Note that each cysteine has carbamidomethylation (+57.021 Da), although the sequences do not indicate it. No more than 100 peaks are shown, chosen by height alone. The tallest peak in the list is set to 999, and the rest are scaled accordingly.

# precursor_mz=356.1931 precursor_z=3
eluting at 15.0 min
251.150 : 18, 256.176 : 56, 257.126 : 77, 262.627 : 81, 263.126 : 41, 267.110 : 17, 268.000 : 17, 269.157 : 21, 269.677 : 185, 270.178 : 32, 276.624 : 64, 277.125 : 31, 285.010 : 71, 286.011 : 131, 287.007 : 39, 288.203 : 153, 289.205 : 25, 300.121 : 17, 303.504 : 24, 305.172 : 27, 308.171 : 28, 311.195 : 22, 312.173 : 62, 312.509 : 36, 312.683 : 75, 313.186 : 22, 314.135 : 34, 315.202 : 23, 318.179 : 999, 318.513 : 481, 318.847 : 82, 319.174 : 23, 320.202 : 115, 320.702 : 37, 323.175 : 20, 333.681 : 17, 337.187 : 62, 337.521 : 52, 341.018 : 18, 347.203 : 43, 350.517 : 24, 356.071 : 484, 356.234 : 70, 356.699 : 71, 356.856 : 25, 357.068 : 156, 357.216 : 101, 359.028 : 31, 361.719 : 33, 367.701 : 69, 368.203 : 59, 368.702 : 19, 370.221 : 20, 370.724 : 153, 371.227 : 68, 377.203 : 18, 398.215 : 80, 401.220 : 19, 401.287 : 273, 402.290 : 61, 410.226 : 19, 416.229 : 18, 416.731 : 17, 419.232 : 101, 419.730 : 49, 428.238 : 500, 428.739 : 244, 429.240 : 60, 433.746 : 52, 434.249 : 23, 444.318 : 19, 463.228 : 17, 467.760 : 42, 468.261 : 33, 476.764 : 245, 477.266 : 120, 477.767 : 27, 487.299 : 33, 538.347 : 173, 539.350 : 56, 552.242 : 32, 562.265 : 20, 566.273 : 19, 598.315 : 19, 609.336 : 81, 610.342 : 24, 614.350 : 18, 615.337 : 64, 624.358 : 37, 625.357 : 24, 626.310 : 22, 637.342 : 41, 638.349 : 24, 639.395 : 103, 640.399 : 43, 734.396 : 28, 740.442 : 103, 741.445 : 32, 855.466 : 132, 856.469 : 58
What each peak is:
288.203: y2
401.287: y3
538.347: y4
269.677: y4^2
639.395: y5
320.202: y5^2
740.442: y6
370.724: y6^2
855.466: y7
428.238: y7^2
476.764: y8^2
318.179: y8^3
337.187: y9^3
311.195: y5-H2O^2
361.719: y6-H2O^2
419.232: y7-H2O^2
467.760: y8-H2O^2
350.517: precursor-NH3^3
251.150: internal HL
314.135: internal PDT
552.242: internal PDTTH
270.178: y4^2 isotope
289.205: y2 isotope
318.513: y8^3 isotope
318.847: y8^3 2nd isotope
320.702: y5^2 isotope
337.521: y9^3 isotope
371.227: y6^2 isotope
402.290: y3 isotope
419.730: y7-H2O^2 isotope
428.739: y7^2 isotope
429.240: y7^2 2nd isotope
468.261: y8-H2O^2 isotope
477.266: y8^2 isotope
477.767: y8^2 2nd isotope
539.350: y4 isotope
640.399: y5 isotope
741.445: y6 isotope
856.469: y7 isotope
Candidate: GGPDTTHLLR
Estimated confidence: 0.99
Chemical formula: C45H75N15O15 | Calculated monoisotopic mass: 1065.5567 Da | Neutral mass: 1065.557 Da | Termini: one end was not made by the enzyme | Residues the ladder does not order: L9-R10

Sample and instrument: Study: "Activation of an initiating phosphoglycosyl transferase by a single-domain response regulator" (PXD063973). The sample was taken from Myxococcus xanthus DK 1622. Sample details: strain: DK1622 background; material: cells. Digestion enzyme: trypsin. Measured on Orbitrap Exploris 480 (HCD).